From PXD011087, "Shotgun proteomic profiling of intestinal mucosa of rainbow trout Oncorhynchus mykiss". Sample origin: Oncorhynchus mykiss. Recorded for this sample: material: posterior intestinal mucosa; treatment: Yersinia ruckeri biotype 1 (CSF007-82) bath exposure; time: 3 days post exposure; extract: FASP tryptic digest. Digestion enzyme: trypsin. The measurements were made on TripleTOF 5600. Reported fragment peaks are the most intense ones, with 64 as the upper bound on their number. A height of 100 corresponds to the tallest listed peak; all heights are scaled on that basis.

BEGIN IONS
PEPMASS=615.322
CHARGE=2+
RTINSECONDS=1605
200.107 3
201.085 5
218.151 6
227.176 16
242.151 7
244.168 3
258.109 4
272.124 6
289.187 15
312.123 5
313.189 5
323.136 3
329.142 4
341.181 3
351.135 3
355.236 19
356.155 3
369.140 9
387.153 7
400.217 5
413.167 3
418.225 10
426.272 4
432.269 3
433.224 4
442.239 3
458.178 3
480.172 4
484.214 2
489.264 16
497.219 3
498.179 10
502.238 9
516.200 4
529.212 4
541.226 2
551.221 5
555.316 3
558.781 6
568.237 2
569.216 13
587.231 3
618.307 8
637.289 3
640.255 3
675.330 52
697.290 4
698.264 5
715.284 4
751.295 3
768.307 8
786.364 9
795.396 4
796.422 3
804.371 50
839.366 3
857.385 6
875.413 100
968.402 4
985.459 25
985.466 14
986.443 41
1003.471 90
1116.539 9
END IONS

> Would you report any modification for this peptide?
No reportable modification.

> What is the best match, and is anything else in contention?
IIQAEGEAEAAK
ID confidence: confident
Not ruled out: none

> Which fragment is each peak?
y2 (218.151); y3 (289.187); y4 (418.225); y5 (489.264); y6 (618.307); y7 (675.330); y8 (804.371); y9 (875.413); y10 (1003.471); y10^2+ (502.238); y11 (1116.539); y11^2+ (558.781); b2 (227.176); b3 (355.236); b4 (426.272); b5 (555.316); y4-H2O (400.217); y8-H2O (786.364); y10-H2O (985.459); y10-NH3 (986.443); b8-NH3 (795.396); int. AE (201.085); int. IQ (242.151); int. AEG (258.109); int. AEA (272.124); int. IQA (313.189); int. AEGE (387.153)

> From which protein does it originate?
Prohibitin-2 (phb2a, A0A8C7SR15), residues 233 to 244 (other genes whose proteins hold it: 2).

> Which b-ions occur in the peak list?
b2, b3, b4 and b5.